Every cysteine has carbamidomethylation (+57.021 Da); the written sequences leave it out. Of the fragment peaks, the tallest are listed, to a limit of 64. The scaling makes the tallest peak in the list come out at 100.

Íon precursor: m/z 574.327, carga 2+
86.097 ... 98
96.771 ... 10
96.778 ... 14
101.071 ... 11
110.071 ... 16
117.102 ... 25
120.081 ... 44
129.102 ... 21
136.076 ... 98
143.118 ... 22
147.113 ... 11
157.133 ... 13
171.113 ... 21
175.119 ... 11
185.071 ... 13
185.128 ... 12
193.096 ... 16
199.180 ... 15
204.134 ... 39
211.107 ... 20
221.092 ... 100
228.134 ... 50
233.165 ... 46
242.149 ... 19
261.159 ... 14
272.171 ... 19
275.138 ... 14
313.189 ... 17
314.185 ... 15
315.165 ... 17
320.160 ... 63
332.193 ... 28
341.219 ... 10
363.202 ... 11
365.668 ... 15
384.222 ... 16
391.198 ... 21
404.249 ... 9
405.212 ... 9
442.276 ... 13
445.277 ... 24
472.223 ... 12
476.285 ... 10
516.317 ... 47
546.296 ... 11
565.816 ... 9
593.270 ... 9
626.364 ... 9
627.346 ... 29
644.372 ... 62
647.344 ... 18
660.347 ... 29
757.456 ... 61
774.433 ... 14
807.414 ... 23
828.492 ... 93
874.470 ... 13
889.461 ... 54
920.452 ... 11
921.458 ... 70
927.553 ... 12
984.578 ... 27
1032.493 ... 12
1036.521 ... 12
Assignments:
  147.113 y1+
  204.134 y2+
  332.193 y3+
  445.277 y4+
  516.317 y5+
  644.372 y6+
  757.456 y7+
  828.492 y8+
  927.553 y9+
  984.578 y10+
  221.092 b2+
  320.160 b3+
  391.198 b4+
  129.102 y1-H2O+
  315.165 y3-NH3+
  627.346 y6-NH3+
  193.096 a2+
  363.202 a4+
  565.816 precursor-NH3++
  143.118 int VA-CO
  157.133 int AL-CO
  171.113 int VA
  185.128 int AL
  228.134 int GVA
  242.149 int LQ
  313.189 int ALQ
  341.219 int GVAL
  384.222 int ALQA
  86.097 immonium L/I
  101.071 immonium Q
  136.076 immonium Y
Best hit: YGVALQALQGK
ID confidence: 0.99
Mods: none; Molecular formula: C52H86N14O15; Calculated monoisotopic mass: 1146.6397 Da; Intensity explained: 63%; Backbone bonds with an ion: 10 of 10; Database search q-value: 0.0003; Measured neutral mass: 1146.639 Da; Order not shown by the fragments: none

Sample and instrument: Sample details: organism: Synechococcus; treatment: cyanophage infection. The digesting enzyme was trypsin. Instrument: Q Exactive; fragmentation: HCD.